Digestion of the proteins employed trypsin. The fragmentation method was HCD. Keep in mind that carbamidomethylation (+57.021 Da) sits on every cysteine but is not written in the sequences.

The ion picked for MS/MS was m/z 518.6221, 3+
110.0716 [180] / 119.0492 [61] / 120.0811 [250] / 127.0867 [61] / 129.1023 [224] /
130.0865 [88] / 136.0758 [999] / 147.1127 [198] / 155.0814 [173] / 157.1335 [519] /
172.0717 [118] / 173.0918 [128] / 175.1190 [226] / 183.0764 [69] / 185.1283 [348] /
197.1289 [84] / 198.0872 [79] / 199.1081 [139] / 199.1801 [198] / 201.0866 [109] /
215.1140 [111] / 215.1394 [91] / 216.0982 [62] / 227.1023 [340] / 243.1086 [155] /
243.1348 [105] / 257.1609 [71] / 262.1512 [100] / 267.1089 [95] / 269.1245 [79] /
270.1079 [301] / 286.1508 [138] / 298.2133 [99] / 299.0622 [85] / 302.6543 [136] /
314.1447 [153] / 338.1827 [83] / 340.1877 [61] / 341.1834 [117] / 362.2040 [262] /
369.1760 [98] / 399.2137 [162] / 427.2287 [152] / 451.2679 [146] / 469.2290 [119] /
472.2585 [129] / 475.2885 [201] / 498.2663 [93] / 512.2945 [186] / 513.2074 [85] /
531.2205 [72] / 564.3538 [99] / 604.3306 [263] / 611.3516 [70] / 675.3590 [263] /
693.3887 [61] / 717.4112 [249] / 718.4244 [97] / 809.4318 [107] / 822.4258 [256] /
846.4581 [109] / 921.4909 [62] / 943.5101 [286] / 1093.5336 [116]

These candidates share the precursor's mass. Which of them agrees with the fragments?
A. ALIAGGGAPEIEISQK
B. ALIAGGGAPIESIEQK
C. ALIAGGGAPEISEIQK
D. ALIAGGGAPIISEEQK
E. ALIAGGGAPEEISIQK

Best fit: A
Matched b and y ion counts: 11 for A, 8 for B, 9 for C, 7 for D and 9 for E.

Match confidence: 0.99
Peak identities: 129.1023 is y_1-H2O+; 130.0865 is y_1-NH3+; 147.1127 is y_1+; 157.1335 is a_2+; 172.0717 is int. GGG; 173.0918 is y_3-NH3++; 185.1283 is b_2+; 243.1086 is int. AGGG; 257.1609 is y_2-H2O+; 298.2133 is b_3+; 340.1877 is int. PEI; 362.2040 is y_3+; 469.2290 is int. PEIE; 472.2585 is y_8++; 475.2885 is y_4+; 604.3306 is y_5+; 611.3516 is b_8+; 717.4112 is y_6+; 846.4581 is y_7+; 943.5101 is y_8+